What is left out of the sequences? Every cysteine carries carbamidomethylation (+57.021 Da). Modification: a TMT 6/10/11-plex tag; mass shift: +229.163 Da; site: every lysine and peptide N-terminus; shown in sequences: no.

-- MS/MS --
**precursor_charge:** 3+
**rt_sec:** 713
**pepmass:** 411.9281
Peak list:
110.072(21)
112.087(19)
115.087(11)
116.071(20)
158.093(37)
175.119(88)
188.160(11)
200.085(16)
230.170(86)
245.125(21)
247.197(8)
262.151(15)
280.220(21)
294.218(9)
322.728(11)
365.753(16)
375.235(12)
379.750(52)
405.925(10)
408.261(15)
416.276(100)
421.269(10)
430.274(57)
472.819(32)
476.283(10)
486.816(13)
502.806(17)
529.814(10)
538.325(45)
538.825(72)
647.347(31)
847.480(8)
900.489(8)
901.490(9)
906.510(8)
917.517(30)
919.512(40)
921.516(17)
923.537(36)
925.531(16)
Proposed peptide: KGNTLSR, secure
Modifications: only the fixed ones; Elemental formula: C47[13C]8H98N14[15N]2O15; Calculated mass: 1232.7607 Da; Error: +1.5 ppm; Cleavages seen: 6 of 6; Observed mass: 1232.762 Da; Order taken from the database: none
Interpreted peaks:
immonium R-NH3 112.087
y1-NH3+ 158.093
y1+ 175.119
whole tag 230.170
y2-NH3+ 245.125
y2+ 262.151
b1++ 294.218
b2++ 322.728
y3+ 375.235
b3++ 379.750
p-H2O+++ 405.925
b4-H2O++ 421.269
b4++ 430.274
y4+ 476.283
b5++ 486.816
y6+ 647.347

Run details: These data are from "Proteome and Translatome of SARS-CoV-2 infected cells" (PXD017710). The sample was sourced from Homo sapiens. Sample details: run type: fraction series; material: cells; fraction: 7. Proteins were subjected to digestion with trypsin. Acquired on Q Exactive HF with HCD.